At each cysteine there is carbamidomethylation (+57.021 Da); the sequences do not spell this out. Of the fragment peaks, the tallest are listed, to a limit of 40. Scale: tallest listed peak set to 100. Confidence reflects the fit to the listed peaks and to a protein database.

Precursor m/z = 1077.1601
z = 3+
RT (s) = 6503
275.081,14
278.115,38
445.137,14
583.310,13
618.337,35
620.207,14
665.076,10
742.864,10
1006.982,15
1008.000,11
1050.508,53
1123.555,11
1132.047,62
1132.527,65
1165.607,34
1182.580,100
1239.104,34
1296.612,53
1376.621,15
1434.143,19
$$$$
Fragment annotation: 618.337 (y5) | 1165.607 (y9) | 583.310 (y9++) | 742.864 (y12++) | 1006.982 (y17++) | 1050.508 (y18++) | 1132.047 (y19++) | 1182.580 (y20++) | 1239.104 (y21++) | 1296.612 (y22++) | 1376.621 (y23++) | 620.207 (b5-H2O) | 275.081 (internal-NC) | 278.115 (internal-YN)
Proposed peptide: EAYNCDITYSTNAEIGFDYLRDNMVVR (0.90)
Mods: only the fixed ones
Chemical formula: C139H209N37O48S2
Monoisotopic mass: 3228.4492 Da
Precursor error: +2.9 ppm
Intensity explained: 79%
Backbone bonds with an ion: 10 of 26
From protein: Protein translocase subunit SecA (secA, Q8DSF0)
Residues: 166-192
Species: Streptococcus mutans
Order not fixed by the main ion series: E1-N4, T11-I15, G16-D18, Y19-D22, N23-R27

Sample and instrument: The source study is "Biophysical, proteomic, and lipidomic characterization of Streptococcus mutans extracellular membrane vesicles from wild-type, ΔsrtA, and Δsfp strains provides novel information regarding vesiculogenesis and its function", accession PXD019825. The specimen is from Streptococcus mutans serotype C. Bligh and Dyer protein extraction, trypsin/Lys-C digestion, nanoLC on C18 with a 260 min gradient, Q Exactive HF Orbitrap, label-free, data-dependent acquisition. The sample: material: cytoplasmic membrane; medium: Terleckyj defined medium; genotype: srtA deletion. The peptides come from proteins digested with trypsin. MS/MS acquired on Q Exactive HF.